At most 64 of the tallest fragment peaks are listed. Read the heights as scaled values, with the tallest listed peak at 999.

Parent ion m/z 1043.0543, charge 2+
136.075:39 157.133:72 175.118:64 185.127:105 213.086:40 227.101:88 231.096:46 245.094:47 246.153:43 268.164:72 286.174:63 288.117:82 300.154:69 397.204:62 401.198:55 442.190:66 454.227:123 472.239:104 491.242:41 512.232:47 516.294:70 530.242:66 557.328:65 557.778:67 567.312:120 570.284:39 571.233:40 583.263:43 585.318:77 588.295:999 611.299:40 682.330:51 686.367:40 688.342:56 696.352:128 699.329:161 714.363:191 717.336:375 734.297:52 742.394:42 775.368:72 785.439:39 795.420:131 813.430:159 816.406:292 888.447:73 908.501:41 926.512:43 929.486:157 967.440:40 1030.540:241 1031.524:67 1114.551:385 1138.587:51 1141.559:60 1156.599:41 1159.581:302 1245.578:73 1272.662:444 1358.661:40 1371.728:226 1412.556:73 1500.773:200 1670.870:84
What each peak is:
a2: 157.133
b2: 185.127
int(TE-H2O): 213.086
int(EP): 227.101
int(TE): 231.096
b3-H2O: 268.164
b3: 286.174
int(TEG): 288.117
int(EGL): 300.154
b4-H2O: 397.204
int(LTEG): 401.198
int(EPNT): 442.190
b5-H2O: 454.227
b5: 472.239
y4: 491.242
a6: 557.328
b6-H2O: 567.312
y5-H2O: 570.284
b6: 585.318
y5: 588.295
y12 2+: 686.367
b7-H2O: 696.352
y6-H2O: 699.329
b7: 714.363
y6: 717.336
a8: 785.439
b8-H2O: 795.420
b8: 813.430
y7: 816.406
b9-H2O: 908.501
b9: 926.512
y8: 929.486
y9: 1030.540
b11-H2O: 1138.587
y10-H2O: 1141.559
b11: 1156.599
y10: 1159.581
y11: 1272.662
y12: 1371.728
y13: 1500.773
y15: 1670.870
Proposed peptide: ALTEGLEVLETLVEPNTEK, 99%
Modified residues: none; Calculated monoisotopic mass: 2084.0889 Da; Error: +2.5 ppm; Bond coverage: 14 of 18; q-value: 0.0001; Order not fixed by the main ion series: A1-L2, N16-K19

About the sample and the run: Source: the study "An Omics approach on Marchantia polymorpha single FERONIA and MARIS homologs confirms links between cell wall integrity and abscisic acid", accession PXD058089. The specimen is from Marchantia polymorpha. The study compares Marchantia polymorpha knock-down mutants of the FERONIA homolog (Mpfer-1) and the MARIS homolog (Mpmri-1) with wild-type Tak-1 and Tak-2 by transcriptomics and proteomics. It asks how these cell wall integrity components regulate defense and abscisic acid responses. Recorded for this sample: run type: fraction series; material: thallus with rhizoids; pooled conditions: Tak-1, Tak-2, Mpfer-1, Mpmri-1; extract: strong cation exchange fractionation; fraction: SCX fraction 6. Digest: trypsin. Measured on Q Exactive Plus (HCD).